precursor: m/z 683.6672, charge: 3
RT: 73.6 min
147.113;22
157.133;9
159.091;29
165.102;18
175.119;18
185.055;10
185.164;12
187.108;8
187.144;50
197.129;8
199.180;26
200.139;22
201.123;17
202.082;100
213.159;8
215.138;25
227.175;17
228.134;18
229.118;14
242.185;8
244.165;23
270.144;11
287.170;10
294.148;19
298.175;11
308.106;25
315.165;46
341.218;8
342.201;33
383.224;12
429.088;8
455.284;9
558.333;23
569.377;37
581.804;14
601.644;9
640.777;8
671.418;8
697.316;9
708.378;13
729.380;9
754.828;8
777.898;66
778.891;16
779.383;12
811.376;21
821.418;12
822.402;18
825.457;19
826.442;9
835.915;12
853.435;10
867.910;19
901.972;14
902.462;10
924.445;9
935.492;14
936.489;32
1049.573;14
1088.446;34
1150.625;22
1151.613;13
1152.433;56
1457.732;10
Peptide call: SNIILDIKPWDDETDM(ox)K
Certainty: confident
Other candidates: none
PTMs: oxidation on M16
Share of listed intensity explained: 38%
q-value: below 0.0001
Protein's organism: Nasonia vitripennis
Precursor neutral mass: 2047.980 Da
Order not fixed by the main ion series: S1-N2, P9-D15
Identified fragments: y1 = 147.113 | imm(W) = 159.091 | b2-NH3 = 185.055 | b2 = 202.082 | a3 = 287.170 | y2 = 294.148 | b3 = 315.165 | int(NII) = 341.218 | int(ILD) = 342.201 | int(IILD) = 455.284 | y10²⁺ = 640.777 | y11²⁺ = 697.316 | y12²⁺ = 754.828 | y13²⁺ = 811.376 | y14-CH4SO²⁺ = 835.915 | y14²⁺ = 867.910 | y15²⁺ = 924.445 | y9-CH4SO = 1088.446 | y9 = 1152.433

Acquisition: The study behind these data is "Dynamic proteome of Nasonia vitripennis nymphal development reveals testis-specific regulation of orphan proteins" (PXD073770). Organism: Nasonia vitripennis. For digestion, trypsin was used. For these measurements the instrument was Q Exactive HF.